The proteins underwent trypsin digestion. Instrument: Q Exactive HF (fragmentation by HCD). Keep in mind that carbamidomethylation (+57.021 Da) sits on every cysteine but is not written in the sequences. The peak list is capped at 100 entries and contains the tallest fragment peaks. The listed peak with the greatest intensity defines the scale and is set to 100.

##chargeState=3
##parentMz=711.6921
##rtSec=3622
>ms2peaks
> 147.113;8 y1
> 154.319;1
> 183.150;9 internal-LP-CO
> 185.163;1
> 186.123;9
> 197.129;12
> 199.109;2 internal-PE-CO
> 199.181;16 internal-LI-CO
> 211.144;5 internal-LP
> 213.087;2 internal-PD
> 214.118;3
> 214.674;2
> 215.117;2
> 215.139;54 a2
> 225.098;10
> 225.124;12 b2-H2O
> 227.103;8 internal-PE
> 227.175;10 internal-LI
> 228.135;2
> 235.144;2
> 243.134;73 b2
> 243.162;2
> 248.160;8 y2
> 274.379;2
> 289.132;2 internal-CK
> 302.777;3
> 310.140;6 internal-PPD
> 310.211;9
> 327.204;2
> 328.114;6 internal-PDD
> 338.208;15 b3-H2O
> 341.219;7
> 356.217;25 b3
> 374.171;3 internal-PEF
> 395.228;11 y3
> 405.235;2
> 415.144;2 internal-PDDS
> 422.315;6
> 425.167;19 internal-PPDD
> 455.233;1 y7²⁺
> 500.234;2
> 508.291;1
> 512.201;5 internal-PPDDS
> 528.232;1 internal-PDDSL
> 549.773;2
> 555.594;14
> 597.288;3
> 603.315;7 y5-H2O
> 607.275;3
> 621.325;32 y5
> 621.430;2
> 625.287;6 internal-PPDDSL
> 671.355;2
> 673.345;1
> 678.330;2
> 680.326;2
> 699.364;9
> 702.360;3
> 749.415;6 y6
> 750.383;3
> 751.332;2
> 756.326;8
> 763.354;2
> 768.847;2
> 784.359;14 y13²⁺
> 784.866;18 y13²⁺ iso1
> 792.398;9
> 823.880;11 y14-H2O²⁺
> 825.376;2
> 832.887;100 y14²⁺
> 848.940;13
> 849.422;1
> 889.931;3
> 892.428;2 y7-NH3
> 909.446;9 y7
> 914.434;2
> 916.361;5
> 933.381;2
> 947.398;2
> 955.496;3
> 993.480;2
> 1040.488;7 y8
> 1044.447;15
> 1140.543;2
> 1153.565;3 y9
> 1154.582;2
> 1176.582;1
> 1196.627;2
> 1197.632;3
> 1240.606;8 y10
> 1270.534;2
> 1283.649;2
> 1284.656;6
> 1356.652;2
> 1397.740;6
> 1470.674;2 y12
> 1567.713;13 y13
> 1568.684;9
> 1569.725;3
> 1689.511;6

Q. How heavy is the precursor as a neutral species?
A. 2132.054 Da, which is the difference m/z − 1.00728 multiplied by 3.

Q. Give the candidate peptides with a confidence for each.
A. ELILPPDDSLMCKPEFTK, probability 0.99

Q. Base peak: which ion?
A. The peak at m/z 832.887 is the ion y14²⁺, which here means the last 14 residues (PPDDSLMCKPEFTK), charge 2+.

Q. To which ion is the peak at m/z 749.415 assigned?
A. The identity of the m/z 749.415 peak is y6: the last 6 residues (KPEFTK), charge 1+.

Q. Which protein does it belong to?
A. Bent, isoform F (bt, D1YSG0), residues 8619 to 8636.